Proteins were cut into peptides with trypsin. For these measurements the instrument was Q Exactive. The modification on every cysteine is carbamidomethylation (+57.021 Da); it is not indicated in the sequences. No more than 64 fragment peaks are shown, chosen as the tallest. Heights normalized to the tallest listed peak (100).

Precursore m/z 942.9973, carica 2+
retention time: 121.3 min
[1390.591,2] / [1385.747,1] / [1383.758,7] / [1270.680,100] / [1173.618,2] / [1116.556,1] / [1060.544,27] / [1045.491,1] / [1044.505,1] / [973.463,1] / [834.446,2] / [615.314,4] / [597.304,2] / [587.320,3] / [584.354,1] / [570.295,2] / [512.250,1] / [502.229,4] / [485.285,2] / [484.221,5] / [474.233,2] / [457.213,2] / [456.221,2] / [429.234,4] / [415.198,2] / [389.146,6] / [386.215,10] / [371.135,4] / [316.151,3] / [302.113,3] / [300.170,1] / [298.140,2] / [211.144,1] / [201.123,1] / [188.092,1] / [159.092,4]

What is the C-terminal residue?
Arginine, symbol R.

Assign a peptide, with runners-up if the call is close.
- WDSLLPLPESYVVPGGR (prob. 0.99)

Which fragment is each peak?
Imm-W (159.09), internal-SL (201.12), internal-LP (211.14), internal-DSL-H2O (298.14), b(2) (302.11), internal-DSL (316.15), b(3)-H2O (371.14), y(4) (386.22), b(3) (389.15), internal-DSLL (429.23), a(4) (474.23), b(4)-H2O (484.22), y(5) (485.29), b(4) (502.23), y(6) (584.35), y(11)++ (587.32), b(5)-H2O (597.30), b(5) (615.31), y(8) (834.45), y(10) (1060.54), y(11) (1173.62), y(12) (1270.68), y(13) (1383.76)

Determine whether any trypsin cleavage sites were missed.
No, none.

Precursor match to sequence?
The theoretical value, m/z 942.9964, yields a relative error of +1.0 ppm.